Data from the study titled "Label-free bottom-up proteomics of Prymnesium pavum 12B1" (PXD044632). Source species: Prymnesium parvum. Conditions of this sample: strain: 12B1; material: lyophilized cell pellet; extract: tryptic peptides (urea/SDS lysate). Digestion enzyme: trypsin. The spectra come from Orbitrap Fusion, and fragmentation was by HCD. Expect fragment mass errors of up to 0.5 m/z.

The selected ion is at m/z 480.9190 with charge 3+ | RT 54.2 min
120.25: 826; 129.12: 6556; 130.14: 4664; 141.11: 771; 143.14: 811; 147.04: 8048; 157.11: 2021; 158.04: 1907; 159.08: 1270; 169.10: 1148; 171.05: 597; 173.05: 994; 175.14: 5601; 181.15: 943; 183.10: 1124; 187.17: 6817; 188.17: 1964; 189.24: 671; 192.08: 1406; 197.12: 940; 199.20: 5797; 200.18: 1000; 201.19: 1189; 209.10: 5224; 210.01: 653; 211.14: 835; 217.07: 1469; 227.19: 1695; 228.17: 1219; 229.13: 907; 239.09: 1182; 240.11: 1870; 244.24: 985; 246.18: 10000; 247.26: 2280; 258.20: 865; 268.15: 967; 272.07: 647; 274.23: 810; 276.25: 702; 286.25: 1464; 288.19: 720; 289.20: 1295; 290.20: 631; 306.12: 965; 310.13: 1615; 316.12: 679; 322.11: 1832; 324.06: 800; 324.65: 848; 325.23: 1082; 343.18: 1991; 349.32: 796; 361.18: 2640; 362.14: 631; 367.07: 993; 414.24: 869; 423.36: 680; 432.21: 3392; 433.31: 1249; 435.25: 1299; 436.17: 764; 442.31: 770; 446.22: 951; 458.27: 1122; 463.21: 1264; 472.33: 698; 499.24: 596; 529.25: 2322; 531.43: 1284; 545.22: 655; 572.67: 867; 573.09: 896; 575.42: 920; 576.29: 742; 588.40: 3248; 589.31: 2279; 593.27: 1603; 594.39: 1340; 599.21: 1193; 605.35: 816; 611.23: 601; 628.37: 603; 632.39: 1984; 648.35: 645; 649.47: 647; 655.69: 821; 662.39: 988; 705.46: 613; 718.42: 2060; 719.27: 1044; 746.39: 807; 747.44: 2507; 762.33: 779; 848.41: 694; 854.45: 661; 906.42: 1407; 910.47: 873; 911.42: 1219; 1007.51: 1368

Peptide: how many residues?
Peptide length = 14 residues.

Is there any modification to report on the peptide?
No reportable modification.

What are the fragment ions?
129.12 y1-H2O; 147.04 y1; 199.20 a2; 209.10 b2-H2O; 227.19 b2; 246.18 y2; 343.18 y3-H2O; 361.18 y3; 362.14 y3+i; 414.24 y4-H2O; 432.21 y4; 433.31 y4+i; 435.25 b4; 531.43 y5; 588.40 y6; 593.27 b6; 848.41 y8; 910.47 b9

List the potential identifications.
- LLAHTGMEGVADVK	99%

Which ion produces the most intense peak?
m/z 246.18 is labelled y2, which refers to the last 2 residues (VK), charge 1+.